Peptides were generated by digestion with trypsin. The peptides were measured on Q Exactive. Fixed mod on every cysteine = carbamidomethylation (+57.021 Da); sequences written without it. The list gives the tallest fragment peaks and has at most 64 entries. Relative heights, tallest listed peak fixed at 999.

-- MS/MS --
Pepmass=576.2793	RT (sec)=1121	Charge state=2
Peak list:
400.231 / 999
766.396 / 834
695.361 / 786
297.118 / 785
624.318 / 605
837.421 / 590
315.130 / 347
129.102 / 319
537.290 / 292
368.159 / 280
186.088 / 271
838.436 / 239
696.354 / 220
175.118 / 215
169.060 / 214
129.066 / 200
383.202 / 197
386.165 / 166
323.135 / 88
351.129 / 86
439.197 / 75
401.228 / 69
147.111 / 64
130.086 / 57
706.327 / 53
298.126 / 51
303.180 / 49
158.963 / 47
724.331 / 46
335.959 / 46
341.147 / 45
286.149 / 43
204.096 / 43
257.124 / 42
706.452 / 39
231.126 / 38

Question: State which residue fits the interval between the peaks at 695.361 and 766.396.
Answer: The residue mass of alanine (A) is 71.037, which matches the gap of 71.035.

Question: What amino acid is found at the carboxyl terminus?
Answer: Arginine, i.e. R.

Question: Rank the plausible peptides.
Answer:
- EGQAAASHPQR, probability 99%

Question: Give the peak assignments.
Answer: 175.118: y(1), 303.180: y(2), 400.231: y(3), 537.290: y(4), 624.318: y(5), 695.361: y(6), 766.396: y(7), 837.421: y(8), 315.130: b(3), 386.165: b(4), 286.149: y(2)-NH3, 383.202: y(3)-NH3, 169.060: b(2)-H2O, 297.118: b(3)-H2O, 368.159: b(4)-H2O, 439.197: b(5)-H2O, 186.088: internal-GQ, 257.124: internal-GQA

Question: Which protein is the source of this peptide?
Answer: Endoplasmic reticulum metallopeptidase 1 (Ermp1, Q6UPR8), residues 21 to 31; number of other genes with the same peptide: 1.